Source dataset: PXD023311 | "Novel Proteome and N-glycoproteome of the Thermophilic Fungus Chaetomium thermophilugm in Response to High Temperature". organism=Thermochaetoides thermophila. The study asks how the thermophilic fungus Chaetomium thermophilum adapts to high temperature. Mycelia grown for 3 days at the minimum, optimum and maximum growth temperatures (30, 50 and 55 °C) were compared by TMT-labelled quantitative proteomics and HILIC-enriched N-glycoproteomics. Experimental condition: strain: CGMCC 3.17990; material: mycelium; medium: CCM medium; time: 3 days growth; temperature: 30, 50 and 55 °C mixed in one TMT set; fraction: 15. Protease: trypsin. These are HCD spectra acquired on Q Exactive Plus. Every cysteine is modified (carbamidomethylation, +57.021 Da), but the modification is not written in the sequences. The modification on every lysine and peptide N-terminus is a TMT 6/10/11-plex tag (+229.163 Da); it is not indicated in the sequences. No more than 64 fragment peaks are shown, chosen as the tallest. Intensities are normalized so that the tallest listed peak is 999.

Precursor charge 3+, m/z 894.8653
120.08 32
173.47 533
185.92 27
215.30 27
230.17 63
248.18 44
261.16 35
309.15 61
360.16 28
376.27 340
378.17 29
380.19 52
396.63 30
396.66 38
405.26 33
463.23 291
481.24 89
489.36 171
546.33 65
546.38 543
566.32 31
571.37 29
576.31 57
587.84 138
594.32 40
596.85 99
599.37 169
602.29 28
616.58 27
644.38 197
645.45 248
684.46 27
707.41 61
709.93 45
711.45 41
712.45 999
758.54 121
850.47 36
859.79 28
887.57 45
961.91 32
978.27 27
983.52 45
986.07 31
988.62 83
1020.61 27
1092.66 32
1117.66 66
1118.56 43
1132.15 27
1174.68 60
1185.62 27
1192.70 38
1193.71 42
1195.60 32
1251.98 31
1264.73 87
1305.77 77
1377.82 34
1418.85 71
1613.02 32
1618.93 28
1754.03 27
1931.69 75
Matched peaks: {"b6": 712.45, "y3": 546.38, "y1": 376.27, "y4": 645.45, "y2": 489.36, "b5": 599.37, "y5": 758.54, "int PPNAT": 481.24, "y9": 1264.73, "y7": 988.62, "b12": 1305.77, "b13": 1418.85, "y8": 1117.66, "cleaved tag": 230.17, "int PPN": 309.15, "b11-H2O": 1174.68, "int PPNA": 380.19, "y6": 887.57, "b11 iso1": 1193.71, "int PPNATL": 594.32, "b11": 1192.70, "int IF": 261.16, "y10": 1377.82, "immonium F": 120.08, "y16(2+)": 986.07, "int FET": 378.17, "a5": 571.37, "int FET-H2O": 360.16, "b9": 1020.61}
Leading candidate: GVGGVIPPNATLIFETELVGIK
Est. probability: 0.99
Mods: only the fixed ones
Chemical formula: C119[13C]8H210N26[15N]2O34
Theoretical neutral mass: 2681.5773 Da
Bond coverage: 14 of 21
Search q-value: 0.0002
Taxon: Chaetomium thermophilum
Neutral mass: 2681.574 Da
Residues the ladder does not order: G1-V5, P7-N9, A10-T11